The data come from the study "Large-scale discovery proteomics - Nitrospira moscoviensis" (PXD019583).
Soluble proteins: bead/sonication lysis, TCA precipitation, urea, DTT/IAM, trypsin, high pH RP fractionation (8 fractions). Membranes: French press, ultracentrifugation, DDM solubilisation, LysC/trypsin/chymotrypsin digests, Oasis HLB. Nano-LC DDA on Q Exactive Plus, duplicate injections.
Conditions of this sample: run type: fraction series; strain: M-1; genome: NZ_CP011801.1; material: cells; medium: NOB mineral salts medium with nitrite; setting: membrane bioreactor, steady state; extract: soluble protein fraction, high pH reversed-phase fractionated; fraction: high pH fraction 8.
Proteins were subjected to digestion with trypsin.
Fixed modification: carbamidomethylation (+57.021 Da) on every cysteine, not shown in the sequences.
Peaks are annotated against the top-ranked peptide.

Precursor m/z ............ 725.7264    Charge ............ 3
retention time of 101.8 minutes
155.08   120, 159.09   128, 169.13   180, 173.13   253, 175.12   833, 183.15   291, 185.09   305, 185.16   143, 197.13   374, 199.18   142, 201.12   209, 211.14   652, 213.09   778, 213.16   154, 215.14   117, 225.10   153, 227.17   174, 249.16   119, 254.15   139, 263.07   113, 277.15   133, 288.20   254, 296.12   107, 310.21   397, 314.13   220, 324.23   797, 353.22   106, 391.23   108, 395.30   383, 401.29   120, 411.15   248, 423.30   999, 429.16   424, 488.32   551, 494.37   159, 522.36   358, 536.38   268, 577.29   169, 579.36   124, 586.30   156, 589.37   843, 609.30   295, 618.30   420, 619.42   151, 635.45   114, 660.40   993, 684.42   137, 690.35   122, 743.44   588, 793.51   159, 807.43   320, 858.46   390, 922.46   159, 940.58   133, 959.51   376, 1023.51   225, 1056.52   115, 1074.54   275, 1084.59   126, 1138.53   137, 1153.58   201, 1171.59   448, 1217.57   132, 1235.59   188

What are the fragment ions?
y1 +R = 175.12; y2 +L = 288.20; y3 +L = 401.29; y4 +S = 488.32; y5 +T = 589.37; y6 +A = 660.40; y7 +M[Oxidation] = 807.43; y8 +D = 922.46; y9 +T = 1023.51; y10 +D = 1138.53; y11 +P = 1235.59; y11(2+) = 618.30; b2 +VP = 197.13; b3 +L = 310.21; b4 +I = 423.30; b5 +V = 522.36; b6 +L = 635.45; b8 +TG = 793.51; b9 +F = 940.58; y7-CH4SO = 743.44; y8-CH4SO = 858.46; y9-CH4SO = 959.51; y10-CH4SO = 1074.54; y11-CH4SO = 1171.59; y11-H2O = 1217.57; y11-CH4SO(2+) = 586.30; y11-H2O(2+) = 609.30; a2 = 169.13; a4 = 395.30; a5 = 494.37; internal-SL-CO = 173.13; internal-PL-CO = 183.15; internal-PD-CO = 185.09; internal-IV-CO = 185.16; internal-LI-CO = 199.18; internal-SL = 201.12; internal-PL = 211.14; internal-PD = 213.09; internal-IV = 213.16; internal-LT = 215.14; internal-LI = 227.17; internal-DM[Oxidation] = 263.07; internal-PDT-H2O = 296.12; internal-PDT = 314.13; internal-PLI = 324.23; internal-PDTD = 429.16; internal-PLIVL = 536.38

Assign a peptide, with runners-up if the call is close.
{"VPLIVLTGFPDTDM[Oxidation]ATSLLR": "secure"}

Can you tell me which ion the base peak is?
The annotation at m/z 423.30 is b4, which stands for the first 4 residues (VPLI), charge 1+.